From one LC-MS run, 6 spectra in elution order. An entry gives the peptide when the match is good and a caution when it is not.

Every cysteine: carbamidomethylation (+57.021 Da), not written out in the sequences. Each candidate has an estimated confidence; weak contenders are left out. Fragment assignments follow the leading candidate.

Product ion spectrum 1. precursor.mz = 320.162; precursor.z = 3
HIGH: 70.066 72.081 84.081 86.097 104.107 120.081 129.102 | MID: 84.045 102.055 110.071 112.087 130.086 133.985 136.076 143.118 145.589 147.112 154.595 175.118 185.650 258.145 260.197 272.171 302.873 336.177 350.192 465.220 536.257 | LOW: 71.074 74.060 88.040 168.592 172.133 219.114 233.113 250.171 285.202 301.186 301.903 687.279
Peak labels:
- y1+ +K, 147.112
- y1++, 74.060
- b2+ +(ac)-RH, 336.177
- b2++, 168.592
- b3+ +E, 465.220
- b3++, 233.113
- b4+ +A, 536.257
- y1-H2O+, 129.102
- y1-NH3+, 130.086
- y2-H2O+, 258.145
- imm. E-H2O, 84.045
- imm. K-NH3, 84.081
- imm. E, 102.055
- imm. H, 110.071
- imm. R-NH3, 112.087
- imm. F, 120.081
Putative IDs:
1) (ac)-RHEAFEK (confidence 80%)
2) another sequence or form (confidence 20%)

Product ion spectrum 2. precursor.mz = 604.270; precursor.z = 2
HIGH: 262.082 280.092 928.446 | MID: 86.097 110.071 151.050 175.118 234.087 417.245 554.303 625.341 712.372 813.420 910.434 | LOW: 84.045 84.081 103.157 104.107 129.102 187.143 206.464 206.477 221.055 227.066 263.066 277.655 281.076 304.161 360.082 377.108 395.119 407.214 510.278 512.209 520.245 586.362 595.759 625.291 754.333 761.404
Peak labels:
- y1+ +R, 175.118
- y2+ +E, 304.161
- y3+ +L, 417.245
- y4+ +H, 554.303
- y5+ +A, 625.341
- y6+ +S, 712.372
- y7+ +T, 813.420
- y7++, 407.214
- y8+ +D, 928.446
- b2+ +E(na)Q, 280.092
- b3+ +D, 395.119
- y8-H2O+, 910.434
- y9-NH3++, 520.245
- b2-H2O+, 262.082
- b2-NH3+, 263.066
- b3-H2O+, 377.108
- precursor-NH3++, 595.759
- imm. E-H2O, 84.045
- imm. L/I, 86.097
- imm. H, 110.071
Putative IDs:
1) EQDTSAHLER + a sodium ion in place of a proton (+21.982 Da) (site open) (confidence 90%)

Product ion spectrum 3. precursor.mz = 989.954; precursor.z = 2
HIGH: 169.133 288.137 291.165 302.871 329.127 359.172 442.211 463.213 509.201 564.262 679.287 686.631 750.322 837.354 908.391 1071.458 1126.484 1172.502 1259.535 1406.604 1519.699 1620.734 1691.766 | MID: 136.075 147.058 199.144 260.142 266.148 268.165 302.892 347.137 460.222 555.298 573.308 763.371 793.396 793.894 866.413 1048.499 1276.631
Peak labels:
- y3+ +SGK, 291.165
- y5+ +GD, 463.213
- y6+ +T, 564.262
- y7+ +D, 679.287
- y8+ +A, 750.322
- y9+ +S, 837.354
- y10+ +A, 908.391
- y11+ +Y, 1071.458
- y12+ +T, 1172.502
- y13+ +S, 1259.535
- y14+ +F, 1406.604
- y15+ +L, 1519.699
- y16+ +T, 1620.734
- y17+ +A, 1691.766
- b2+ +(carb)-LM, 288.137
- b3+ +A, 359.172
- b4+ +T, 460.222
- b5+ +L, 573.308
- b4-H2O+, 442.211
- b5-H2O+, 555.298
- a2+, 260.142
- imm. Y, 136.075
Putative IDs:
1) (carb)-LMATLFSTYASADTGDSGK (confidence 65%)
2) another sequence or form (confidence 35%)

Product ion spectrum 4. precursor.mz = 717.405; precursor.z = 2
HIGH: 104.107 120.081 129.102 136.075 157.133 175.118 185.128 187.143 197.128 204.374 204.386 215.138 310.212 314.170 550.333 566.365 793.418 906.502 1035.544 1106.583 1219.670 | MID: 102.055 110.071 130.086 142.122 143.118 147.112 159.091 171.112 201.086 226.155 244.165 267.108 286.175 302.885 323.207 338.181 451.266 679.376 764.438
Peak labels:
- y1+ +R, 175.118
- y2+ +Y, 338.181
- y3+ +L, 451.266
- y4+ +V, 550.333
- y5+ +Q(deam), 679.376
- y6+ +N, 793.418
- y7+ +L, 906.502
- y8+ +E, 1035.544
- y9+ +A, 1106.583
- y10+ +L, 1219.670
- b2+ +LT, 215.138
- b2-H2O+, 197.128
- b3-H2O+, 310.212
- a2+, 187.143
- internal LA-CO, 157.133
- internal LA, 185.128
- internal AE, 201.086
- internal TLA, 286.175
- internal LAE, 314.170
- imm. E, 102.055
- imm. Y, 136.075
Putative IDs:
1) LTLAELNQ(deam)VLYR (confidence 98%)
Formula: C65H108N16O20

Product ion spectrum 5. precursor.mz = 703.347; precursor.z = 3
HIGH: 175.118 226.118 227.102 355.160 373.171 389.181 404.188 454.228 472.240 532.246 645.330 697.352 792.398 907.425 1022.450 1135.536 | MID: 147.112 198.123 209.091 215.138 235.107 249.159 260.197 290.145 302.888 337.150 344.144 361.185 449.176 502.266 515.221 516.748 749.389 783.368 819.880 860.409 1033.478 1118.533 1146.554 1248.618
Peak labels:
- y1+ +R, 175.118
- y2+ +D, 290.145
- y3+ +N, 404.188
- y4+ +Q, 532.246
- y5+ +I, 645.330
- y6+ +F, 792.398
- y7+ +D, 907.425
- y8+ +D, 1022.450
- y9+ +L, 1135.536
- y10+ +I, 1248.618
- b3+ +(ac)-TTQ, 373.171
- b4+ +V, 472.240
- b6+ +PQ, 697.352
- b7+ +Y, 860.409
- y4-NH3+, 515.221
- b2-H2O+, 227.102
- b3-H2O+, 355.160
- b4-H2O+, 454.228
- internal PQ-CO, 198.123
- internal PQ, 226.118
- internal LDD, 344.144
- internal PQY, 389.181
- internal PQYI, 502.266
Putative IDs:
1) (ac)-TTQVPQYILDDFIQNDR (confidence 85%)
2) another sequence or form (confidence 15%)
Formula: C93H142N24O32

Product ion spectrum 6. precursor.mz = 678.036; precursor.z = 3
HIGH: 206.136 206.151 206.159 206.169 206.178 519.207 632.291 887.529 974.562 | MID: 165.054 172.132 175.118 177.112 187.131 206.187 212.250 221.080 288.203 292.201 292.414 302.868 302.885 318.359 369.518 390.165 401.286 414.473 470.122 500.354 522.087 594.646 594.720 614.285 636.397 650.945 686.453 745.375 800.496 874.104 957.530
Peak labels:
- y1+ +R, 175.118
- y2+ +I, 288.203
- y3+ +I, 401.286
- y4+ +V, 500.354
- y6+ +SV, 686.453
- y7+ +N, 800.496
- y8+ +S, 887.529
- y9+ +S, 974.562
- b3+ +(ac)-FEA, 390.165
- b4+ +E, 519.207
- b5+ +I, 632.291
- b6+ +L, 745.375
- y9-NH3+, 957.530
- b5-H2O+, 614.285
Putative IDs:
1) (ac)-FEAEILEAISSNSVVIIR (confidence 90%)
Formula: C91H150N22O30

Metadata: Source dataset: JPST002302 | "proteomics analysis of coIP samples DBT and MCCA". Sample organism: Mus musculus. Recorded for this sample: treatment: anti-MCCA antibody pull-down. Proteolysis was carried out with trypsin. MS/MS on Q Exactive, fragmentation by HCD.